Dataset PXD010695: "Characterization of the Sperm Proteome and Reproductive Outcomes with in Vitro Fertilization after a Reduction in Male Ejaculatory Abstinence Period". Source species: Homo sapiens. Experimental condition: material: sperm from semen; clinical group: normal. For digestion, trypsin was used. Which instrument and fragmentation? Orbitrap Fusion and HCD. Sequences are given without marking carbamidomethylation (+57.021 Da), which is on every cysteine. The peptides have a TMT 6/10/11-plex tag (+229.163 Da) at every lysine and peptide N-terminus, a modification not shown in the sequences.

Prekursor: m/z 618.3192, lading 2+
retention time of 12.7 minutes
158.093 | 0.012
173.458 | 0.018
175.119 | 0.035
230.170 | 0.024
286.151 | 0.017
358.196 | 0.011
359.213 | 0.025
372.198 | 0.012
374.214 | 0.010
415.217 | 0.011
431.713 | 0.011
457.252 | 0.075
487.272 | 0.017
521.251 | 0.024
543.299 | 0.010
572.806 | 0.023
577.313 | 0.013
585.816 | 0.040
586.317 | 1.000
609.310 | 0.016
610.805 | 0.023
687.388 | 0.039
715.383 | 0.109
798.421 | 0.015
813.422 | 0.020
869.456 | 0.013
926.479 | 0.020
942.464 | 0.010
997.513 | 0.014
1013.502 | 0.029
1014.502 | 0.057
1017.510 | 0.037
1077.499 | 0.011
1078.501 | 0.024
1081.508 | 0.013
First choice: EQLDM(ox)AGAR 90%
Modifications: oxidation on M5 | Calculated mass: 1234.6179 Da | Explained intensity: 81% | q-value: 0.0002 | Organism: Homo sapiens | Stretches of unproven order: L3-D4, A6-A8
Ion assignments:
158.093: y1-NH3
175.119: y1
230.170: tag ion
286.151: y3-NH3
359.213: b1
374.214: y4
457.252: y5-CH4SO
487.272: b2
521.251: y5
586.317: precursor-CH4SO^2
609.310: precursor-H2O^2
687.388: a4
715.383: b4
798.421: b5-CH4SO
813.422: y8-CH4SO
869.456: b6-CH4SO
926.479: b7-CH4SO
997.513: b8-CH4SO